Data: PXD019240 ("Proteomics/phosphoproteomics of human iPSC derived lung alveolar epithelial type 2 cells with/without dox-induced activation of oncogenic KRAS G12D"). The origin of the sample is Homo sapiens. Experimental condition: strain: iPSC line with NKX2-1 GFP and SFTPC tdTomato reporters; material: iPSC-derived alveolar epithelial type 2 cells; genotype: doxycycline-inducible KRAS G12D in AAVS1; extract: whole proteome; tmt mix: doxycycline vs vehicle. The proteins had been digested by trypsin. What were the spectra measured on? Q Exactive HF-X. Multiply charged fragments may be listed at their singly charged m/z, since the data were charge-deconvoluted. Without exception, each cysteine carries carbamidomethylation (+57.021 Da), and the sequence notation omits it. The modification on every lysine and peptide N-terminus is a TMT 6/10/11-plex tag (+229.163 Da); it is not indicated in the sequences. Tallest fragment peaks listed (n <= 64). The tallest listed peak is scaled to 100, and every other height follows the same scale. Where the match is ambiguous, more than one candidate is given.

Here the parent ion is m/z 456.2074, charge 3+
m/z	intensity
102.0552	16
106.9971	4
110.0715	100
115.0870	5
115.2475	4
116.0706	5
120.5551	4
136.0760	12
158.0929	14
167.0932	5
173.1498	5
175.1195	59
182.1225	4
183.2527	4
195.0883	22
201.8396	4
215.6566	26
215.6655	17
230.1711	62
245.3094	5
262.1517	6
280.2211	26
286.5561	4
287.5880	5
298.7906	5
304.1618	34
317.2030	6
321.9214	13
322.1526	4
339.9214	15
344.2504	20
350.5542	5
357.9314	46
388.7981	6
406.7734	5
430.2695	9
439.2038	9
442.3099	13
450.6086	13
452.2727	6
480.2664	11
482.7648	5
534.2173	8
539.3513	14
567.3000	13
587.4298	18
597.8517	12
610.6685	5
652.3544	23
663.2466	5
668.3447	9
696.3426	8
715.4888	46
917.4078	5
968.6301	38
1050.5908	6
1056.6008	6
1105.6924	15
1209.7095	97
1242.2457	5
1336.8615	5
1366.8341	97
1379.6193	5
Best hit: SYSEHDDER [99%]
PTMs: only the fixed ones
Formula: C53[13C]4H84N15[15N]O23
Precursor mass error: +0.3 ppm
Intensity explained: 33%
Bond coverage: 7 of 8
From protein: Nuclear RNA export factor 1 (NXF1, Q9UBU9)
Residues: 7-15
Organism: Homo sapiens
Order taken from the database: none
Marked peaks: 102.06 Imm-E | 110.07 Imm-H | 136.08 Imm-Y | 158.09 y1-NH3 | 175.12 y1 | 230.17 whole tag | 304.16 y2 | 317.20 b1 | 452.27 a2 | 480.27 b2 | 534.22 y4 | 567.30 b3 | 668.34 a4 | 696.34 b4